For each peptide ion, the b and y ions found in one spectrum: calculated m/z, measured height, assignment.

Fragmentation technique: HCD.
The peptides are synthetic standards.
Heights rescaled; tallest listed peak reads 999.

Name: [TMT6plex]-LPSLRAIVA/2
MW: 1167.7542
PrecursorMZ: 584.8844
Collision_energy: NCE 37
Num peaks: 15
189.123 90 y2
343.254 719 b1
398.766 220 b5²⁺
413.761 10 y8²⁺
434.284 90 b6²⁺
440.307 10 b2
490.826 200 b7²⁺
527.339 90 b3
529.346 20 y5
540.361 220 b8²⁺
640.423 70 b4
642.430 20 y6
729.462 30 y7
826.515 999 y8
980.645 20 b7

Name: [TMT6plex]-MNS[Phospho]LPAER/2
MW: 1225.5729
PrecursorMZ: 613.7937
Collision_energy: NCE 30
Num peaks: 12
175.119 679 y1
304.162 60 y2
361.211 200 b1
375.199 50 y3
472.251 999 y4
475.254 160 b2
585.336 859 y5
642.252 40 b3
755.336 20 b4
866.377 20 y7
923.426 50 b6
1052.469 130 b7

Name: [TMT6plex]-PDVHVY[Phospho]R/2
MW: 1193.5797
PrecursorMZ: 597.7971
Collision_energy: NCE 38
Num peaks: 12
175.119 779 y1
339.692 440 b4²⁺
389.226 100 b5²⁺
418.149 130 y2
442.250 999 b2
510.741 140 b6²⁺
517.217 130 y3
541.318 400 b3
654.276 310 y4
678.377 370 b4
753.344 639 y5
777.446 160 b5

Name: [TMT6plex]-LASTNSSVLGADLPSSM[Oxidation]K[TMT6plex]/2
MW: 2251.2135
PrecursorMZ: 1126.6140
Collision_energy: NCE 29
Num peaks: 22
343.254 466 b1
376.276 400 y1
414.291 400 b2
501.323 266 b3
602.371 200 b4
610.343 67 y3
716.414 266 b5
794.428 666 y5
803.446 266 b6
890.478 400 b7
907.512 533 y6
989.547 666 b8
1022.539 200 y7
1093.576 133 y8
1102.631 666 b9
1150.598 400 y9
1159.652 200 b10
1230.689 266 b11
1263.682 266 y10
1345.716 999 b12
1362.750 67 y11
1458.800 466 b13

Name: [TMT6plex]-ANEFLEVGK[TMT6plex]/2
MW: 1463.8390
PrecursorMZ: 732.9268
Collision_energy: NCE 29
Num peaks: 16
301.207 450 b1
376.276 260 y1
415.250 240 b2
433.297 999 y2
532.366 889 y3
544.293 699 b3
661.408 569 y4
691.361 529 b4
774.492 430 y5
804.445 470 b5
921.561 639 y6
933.488 919 b6
1032.556 619 b7
1050.603 220 y7
1089.578 210 b8
1164.646 460 y8

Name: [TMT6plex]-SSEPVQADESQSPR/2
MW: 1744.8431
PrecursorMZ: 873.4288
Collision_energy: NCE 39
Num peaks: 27
175.119 130 y1
272.172 270 y2
317.202 360 b1
359.204 120 y3
404.234 370 b2
487.262 90 y4
533.277 999 b3
574.294 390 y5
607.294 10 y11²⁺
630.330 160 b4
703.337 789 y6
729.398 290 b5
818.364 100 y7
857.457 230 b6
889.401 130 y8
928.494 80 b7
1017.460 120 y9
1043.521 240 b8
1116.528 50 y10
1172.563 100 b9
1213.581 609 y11
1259.595 40 b10
1342.623 60 y12
1387.654 30 b11
1429.655 110 y13
1474.686 20 b12
1571.739 50 b13

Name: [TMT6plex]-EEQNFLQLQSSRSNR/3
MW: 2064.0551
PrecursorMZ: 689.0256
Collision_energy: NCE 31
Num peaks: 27
175.119 999 y1
266.651 70 y4²⁺
289.162 110 y2
310.167 110 y5²⁺
353.683 130 y6²⁺
359.213 410 b1
376.194 280 y3
417.712 140 y7²⁺
474.254 170 y8²⁺
488.255 400 b2
538.284 150 y9²⁺
594.826 110 y10²⁺
616.314 380 b3
619.327 20 y5
668.360 150 y11²⁺
706.359 50 y6
725.381 70 y12²⁺
730.357 589 b4
789.411 180 y13²⁺
834.418 40 y7
845.442 90 b12²⁺
853.932 190 y14²⁺
877.425 360 b5
888.958 20 b13²⁺
945.979 280 b14²⁺
990.509 150 b6
1118.568 20 b7

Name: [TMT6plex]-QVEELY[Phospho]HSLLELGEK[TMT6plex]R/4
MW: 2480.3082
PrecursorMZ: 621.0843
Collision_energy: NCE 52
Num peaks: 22
175.119 270 y1
266.692 150 y2²⁺
358.229 999 b1
359.724 20 y4²⁺
416.266 80 y5²⁺
457.297 509 b2
480.787 30 y6²⁺
532.377 60 y2
537.329 40 y7²⁺
586.340 599 b3
593.871 40 y8²⁺
604.781 10 b7²⁺
637.388 70 y9²⁺
648.297 20 b8²⁺
715.382 619 b4
718.441 40 y4
828.466 150 b5
831.525 40 y5
960.568 30 y6
1071.496 40 b6
1073.652 30 y7
1273.768 20 y9

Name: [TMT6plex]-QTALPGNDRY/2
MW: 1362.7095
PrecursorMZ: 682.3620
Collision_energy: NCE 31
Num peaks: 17
182.081 30 y1
338.182 709 y2
358.229 509 b1
453.209 30 y3
459.276 230 b2
530.314 599 b3
567.252 10 y4
591.825 320 b9²⁺
624.274 30 y5
643.398 999 b4
721.326 400 y6
797.472 30 b6
834.410 90 y7
905.448 110 y8
911.515 40 b7
1006.495 260 y9
1026.542 200 b8

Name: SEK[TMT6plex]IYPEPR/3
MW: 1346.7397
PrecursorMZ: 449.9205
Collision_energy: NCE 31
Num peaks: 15
175.119 130 y1
217.082 100 b2
249.637 80 y4²⁺
272.172 500 y2
287.674 140 b3²⁺
331.169 20 y5²⁺
344.216 20 b4²⁺
401.214 20 y3
498.267 999 y4
566.340 90 y7²⁺
574.340 639 b3
661.330 220 y5
687.424 250 b4
774.414 40 y6
850.487 20 b5

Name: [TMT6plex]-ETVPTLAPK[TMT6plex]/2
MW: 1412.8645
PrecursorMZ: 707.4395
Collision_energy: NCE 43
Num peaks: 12
359.213 440 b1
376.276 210 y1
460.260 739 b2
473.328 999 y2
544.366 160 y3
559.329 320 b3
656.382 20 b4
657.450 40 y4
757.429 80 b5
855.550 110 y6
870.513 50 b6
941.551 30 b7